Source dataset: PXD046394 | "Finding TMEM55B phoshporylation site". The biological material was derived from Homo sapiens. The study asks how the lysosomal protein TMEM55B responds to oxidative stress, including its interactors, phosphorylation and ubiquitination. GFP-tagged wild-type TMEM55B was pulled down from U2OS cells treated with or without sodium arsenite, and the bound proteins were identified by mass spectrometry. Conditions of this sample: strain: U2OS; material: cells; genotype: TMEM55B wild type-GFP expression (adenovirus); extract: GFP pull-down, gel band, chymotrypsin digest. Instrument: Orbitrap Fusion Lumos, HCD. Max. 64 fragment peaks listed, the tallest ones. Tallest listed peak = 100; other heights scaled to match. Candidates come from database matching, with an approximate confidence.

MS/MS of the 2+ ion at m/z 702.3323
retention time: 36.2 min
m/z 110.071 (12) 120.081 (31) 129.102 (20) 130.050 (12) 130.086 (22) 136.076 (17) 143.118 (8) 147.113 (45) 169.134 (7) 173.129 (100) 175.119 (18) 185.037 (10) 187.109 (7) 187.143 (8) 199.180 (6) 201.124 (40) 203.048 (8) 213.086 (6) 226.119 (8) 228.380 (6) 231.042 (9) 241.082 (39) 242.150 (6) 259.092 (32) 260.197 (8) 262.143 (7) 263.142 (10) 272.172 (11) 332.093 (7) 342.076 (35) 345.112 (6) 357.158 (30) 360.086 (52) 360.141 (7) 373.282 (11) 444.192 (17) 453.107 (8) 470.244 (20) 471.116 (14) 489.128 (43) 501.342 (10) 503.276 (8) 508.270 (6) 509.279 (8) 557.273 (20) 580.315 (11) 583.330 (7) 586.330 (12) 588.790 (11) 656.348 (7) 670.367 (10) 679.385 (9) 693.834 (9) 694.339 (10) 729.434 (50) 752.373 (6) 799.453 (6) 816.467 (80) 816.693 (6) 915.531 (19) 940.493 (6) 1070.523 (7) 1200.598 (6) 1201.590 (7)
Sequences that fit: {"C(+39.99)SEEVSPMQLIK": "75%"}
Observed mass: 1402.650 Da
Peak annotations:
  147.113 y1
  260.197 y2
  373.282 y3
  501.342 y4
  729.434 y6
  816.467 y7
  915.531 y8
  231.042 b2
  360.086 b3
  489.128 b4
  129.102 y1-H2O
  130.086 y1-NH3
  342.076 b3-H2O
  471.116 b4-H2O
  203.048 a2
  332.093 a3
  357.158 int PMQ
  444.192 int SPMQ
  470.244 int PMQL
  583.330 int PMQLI